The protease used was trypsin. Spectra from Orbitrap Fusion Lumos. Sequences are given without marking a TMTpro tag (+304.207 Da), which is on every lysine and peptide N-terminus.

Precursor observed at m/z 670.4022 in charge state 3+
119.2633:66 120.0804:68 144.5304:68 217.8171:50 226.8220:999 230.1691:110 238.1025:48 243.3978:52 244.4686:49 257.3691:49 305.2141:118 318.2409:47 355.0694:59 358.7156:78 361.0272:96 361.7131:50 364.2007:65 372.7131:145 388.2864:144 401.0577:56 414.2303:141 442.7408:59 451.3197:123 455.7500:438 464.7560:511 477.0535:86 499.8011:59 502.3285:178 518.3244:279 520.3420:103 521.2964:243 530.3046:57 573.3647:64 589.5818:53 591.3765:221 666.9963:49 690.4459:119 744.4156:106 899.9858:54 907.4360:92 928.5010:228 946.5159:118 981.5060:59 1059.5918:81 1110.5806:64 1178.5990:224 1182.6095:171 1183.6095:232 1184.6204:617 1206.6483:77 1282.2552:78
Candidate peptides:
1) VNPETTLFLVAS[-18.0106]K, probability 0.90
Share of listed intensity explained: 24%
Backbone bonds with an ion: 8 of 12
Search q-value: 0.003
Precursor neutral mass: 2008.185 Da
Interpreted peaks: 120.0804 (F immonium); 305.2141 (cleaved tag); 451.3197 (y1); 502.3285 (y2-H2O); 518.3244 (b2); 520.3420 (y2); 573.3647 (y3-H2O); 591.3765 (y3); 690.4459 (y4); 744.4156 (b4); 928.5010 (b6-H2O); 946.5159 (b6); 1059.5918 (b7)